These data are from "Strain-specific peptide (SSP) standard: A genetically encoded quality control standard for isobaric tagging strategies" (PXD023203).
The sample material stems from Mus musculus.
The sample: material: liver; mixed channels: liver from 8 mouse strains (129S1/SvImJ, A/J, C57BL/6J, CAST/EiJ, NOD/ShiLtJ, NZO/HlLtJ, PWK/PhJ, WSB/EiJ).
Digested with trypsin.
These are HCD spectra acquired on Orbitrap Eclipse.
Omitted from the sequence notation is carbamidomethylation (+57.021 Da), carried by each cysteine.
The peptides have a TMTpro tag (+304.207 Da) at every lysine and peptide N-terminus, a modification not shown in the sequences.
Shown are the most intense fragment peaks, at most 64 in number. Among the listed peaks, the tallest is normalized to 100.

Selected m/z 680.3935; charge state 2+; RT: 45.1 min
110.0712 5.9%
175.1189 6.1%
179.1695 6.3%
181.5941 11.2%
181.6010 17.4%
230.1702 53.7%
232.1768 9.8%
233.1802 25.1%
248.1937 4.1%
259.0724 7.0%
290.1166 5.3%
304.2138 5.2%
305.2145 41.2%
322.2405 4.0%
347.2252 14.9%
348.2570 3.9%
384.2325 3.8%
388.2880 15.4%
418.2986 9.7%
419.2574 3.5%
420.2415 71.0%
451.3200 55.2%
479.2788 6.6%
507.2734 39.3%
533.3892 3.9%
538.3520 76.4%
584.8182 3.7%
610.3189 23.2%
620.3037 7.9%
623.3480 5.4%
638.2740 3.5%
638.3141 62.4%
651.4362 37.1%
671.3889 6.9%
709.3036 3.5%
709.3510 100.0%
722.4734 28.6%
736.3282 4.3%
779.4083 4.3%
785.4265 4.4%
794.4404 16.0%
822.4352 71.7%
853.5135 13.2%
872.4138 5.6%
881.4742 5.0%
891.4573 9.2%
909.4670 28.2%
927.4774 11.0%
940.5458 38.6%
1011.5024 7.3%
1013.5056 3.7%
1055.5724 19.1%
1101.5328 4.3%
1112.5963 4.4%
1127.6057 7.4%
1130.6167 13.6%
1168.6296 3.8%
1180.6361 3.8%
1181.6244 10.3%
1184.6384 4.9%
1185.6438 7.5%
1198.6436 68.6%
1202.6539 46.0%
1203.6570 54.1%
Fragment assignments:
y1+ +K	451.3200
y2+ +S	538.3520
y3+ +L	651.4362
y4+ +A	722.4734
y5+ +M	853.5135
y6+ +S	940.5458
b1+ +D	420.2415
b2+ +S	507.2734
b3+ +M	638.3141
b4+ +A	709.3510
b5+ +L	822.4352
b6+ +S	909.4670
b3-H2O+	620.3037
b6-H2O+	891.4573
a2+	479.2788
a3+	610.3189
a5+	794.4404
a6+	881.4742
p-H2O++	671.3889
int(SMA)	290.1166
intact tag	305.2145
Peptide: DSMALSK - high
Modifications: only the fixed ones; Elemental formula: C46[13C]14H104N10[15N]4O18S; Precursor mass error: -0.0 ppm; Cleavages seen: 6 of 6; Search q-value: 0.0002; Taxon: Mus musculus